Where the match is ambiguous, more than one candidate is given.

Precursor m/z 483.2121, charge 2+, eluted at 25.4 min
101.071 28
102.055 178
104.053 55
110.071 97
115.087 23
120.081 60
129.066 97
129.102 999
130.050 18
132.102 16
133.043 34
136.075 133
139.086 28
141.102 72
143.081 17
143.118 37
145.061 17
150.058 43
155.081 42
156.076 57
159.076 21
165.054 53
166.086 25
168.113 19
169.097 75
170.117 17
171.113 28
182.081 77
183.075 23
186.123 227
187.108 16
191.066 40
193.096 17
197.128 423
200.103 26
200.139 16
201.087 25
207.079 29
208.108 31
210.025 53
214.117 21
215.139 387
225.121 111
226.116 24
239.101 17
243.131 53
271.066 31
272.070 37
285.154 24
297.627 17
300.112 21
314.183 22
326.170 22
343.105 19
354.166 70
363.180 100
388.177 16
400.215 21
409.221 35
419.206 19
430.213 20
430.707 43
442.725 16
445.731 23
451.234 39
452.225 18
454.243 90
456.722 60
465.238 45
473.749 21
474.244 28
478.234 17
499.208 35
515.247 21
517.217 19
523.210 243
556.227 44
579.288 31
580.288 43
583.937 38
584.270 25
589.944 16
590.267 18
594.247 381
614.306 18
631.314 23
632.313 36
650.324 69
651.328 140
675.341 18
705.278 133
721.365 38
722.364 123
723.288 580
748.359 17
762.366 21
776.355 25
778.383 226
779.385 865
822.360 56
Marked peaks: 150.058 y1 +M | 207.079 y2 +G | 363.180 y3 +R | 523.210 y4 +C[Carbamidomethyl] | 594.247 y5 +A | 297.627 y5++ | 723.288 y6 +E | 243.131 b2 +EI | 705.278 y6-H2O | 225.121 b2-H2O | 354.166 b3-H2O | 102.055 a1 | 215.139 a2 | 388.177 int(AC[Carbamidomethyl]R) | 517.217 int(EAC[Carbamidomethyl]R) | 104.053 M immonium | 133.043 C(cam) immonium
Call: EIEAC[Carbamidomethyl]RGM 99%
Modifications: carbamidomethylation on C5
Molecular formula: C37H64N12O14S2
Share of listed intensity explained: 30%
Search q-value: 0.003
Protein match: Neurofilament light polypeptide (NEFL, P07196)
Neutral mass: 964.410 Da
Cleavage: one end was not made by the enzyme

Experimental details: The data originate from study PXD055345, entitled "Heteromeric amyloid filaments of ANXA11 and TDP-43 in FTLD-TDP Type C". Species: Homo sapiens. Recorded for this sample: material: prefrontal cortex, sarkosyl-insoluble filament extract; clinical group: FTLD-TDP type C; extract: sarkosyl-insoluble, chymotrypsin digest; fraction: 1. Enzyme used for proteolysis: chymotrypsin. Data were collected with HCD fragmentation on Q Exactive Plus.